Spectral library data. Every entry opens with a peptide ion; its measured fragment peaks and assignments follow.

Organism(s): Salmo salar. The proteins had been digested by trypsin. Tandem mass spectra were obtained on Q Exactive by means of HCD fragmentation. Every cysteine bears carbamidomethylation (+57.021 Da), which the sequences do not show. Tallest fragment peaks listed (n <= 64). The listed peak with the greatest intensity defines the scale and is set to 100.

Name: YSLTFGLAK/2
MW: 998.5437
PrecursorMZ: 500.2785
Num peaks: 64
101.071 2
104.053 4
110.072 3
119.049 7
119.082 2
120.081 6 F immonium
129.102 12 y(1)-H2O
130.086 7 y(1)-NH3
136.076 100 Y immonium
143.118 2 internal-GL-CO
147.113 11 y(1)
157.133 7 internal-LA-CO
158.096 2
160.078 2
171.113 2 internal-GL
173.129 5
175.087 5
178.086 13
185.129 4 internal-LA
187.144 2 internal-LT-CO
197.128 2 internal-LT-H2O
199.180 2
200.139 3 y(2)-H2O
201.123 2 y(2)-NH3
203.118 9
205.098 3 internal-FG
215.139 3 internal-LT
217.137 2
218.150 11 y(2)
221.128 2 internal-TF-CO
223.108 26 a(2)
230.114 4
233.091 4 b(2)-H2O
249.124 2 internal-TF
251.101 9 b(2)
267.116 11
284.161 2
306.146 6 internal-TFG
314.136 4
318.183 3 internal-FGL
331.234 3 y(3)
343.144 2
346.176 2 b(3)-H2O
352.688 2
388.255 9 y(4)
391.234 4
399.223 3
401.220 2
419.228 4 internal-LTFG
427.219 4
467.740 2
472.257 2
488.249 3
532.314 2
535.323 9 y(5)
585.333 3
636.371 17 y(6)
657.317 2
704.367 7
749.453 12 y(7)
818.476 2 y(8)-H2O
836.489 13 y(8)
840.487 3
861.419 2
Chance of being right: 0.99